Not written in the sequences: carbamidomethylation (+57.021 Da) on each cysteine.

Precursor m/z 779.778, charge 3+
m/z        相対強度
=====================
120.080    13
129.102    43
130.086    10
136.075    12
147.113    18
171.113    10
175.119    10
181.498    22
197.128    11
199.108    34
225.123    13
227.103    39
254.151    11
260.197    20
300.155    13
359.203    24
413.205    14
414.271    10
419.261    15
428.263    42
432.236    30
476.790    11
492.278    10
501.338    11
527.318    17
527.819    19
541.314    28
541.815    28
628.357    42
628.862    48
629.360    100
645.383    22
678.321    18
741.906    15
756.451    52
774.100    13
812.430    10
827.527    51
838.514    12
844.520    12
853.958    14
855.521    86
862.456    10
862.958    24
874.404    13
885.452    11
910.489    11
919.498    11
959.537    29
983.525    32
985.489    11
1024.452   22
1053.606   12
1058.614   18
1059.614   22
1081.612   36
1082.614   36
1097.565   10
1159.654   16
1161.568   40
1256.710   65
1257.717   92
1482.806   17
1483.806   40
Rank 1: RFQPVKVPEPTVDETIQILK
Reliability: 99%
Alternative assignments: -
Formula: C107H177N27O31; Calculated monoisotopic mass: 2336.3104 Da; Cleavages seen: 14 of 19; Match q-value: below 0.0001; Observed mass: 2336.312 Da; Stretches of unproven order: R1-Q3, P4-V5, E14-T15, Q17-I18
Labelled peaks: 147.113 = y1+, 260.197 = y2+, 501.338 = y4+, 844.520 = y7+, 959.537 = y8+, 1058.614 = y9+, 1159.654 = y10+, 1256.710 = y11+, 628.862 = y11++, 1482.806 = y13+, 741.906 = y13++, 432.236 = b3+, 628.357 = b5+, 756.451 = b6+, 855.521 = b7+, 428.263 = b7++, 476.790 = b8++, 1081.612 = b9+, 541.314 = b9++, 862.456 = b15++, 129.102 = y1-H2O+, 130.086 = y1-NH3+, 419.261 = b7-H2O++, 910.489 = b16-NH3++, 827.527 = a7+, 774.100 = prec-NH3+++, 171.113 = int PT-CO, 197.128 = int PV, 199.108 = int PT, 227.103 = int PE, 413.205 = int PTVD, 120.080 = Imm-F, 541.815 = b9++ isotope, 1059.614 = y9+ isotope, 1082.614 = b9+ isotope, 1257.717 = y11+ isotope

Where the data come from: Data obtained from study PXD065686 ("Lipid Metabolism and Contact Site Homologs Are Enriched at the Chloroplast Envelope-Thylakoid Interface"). Origin (species): Lathyrus oleraceus. Digest: trypsin. Analysis was carried out on Orbitrap Eclipse.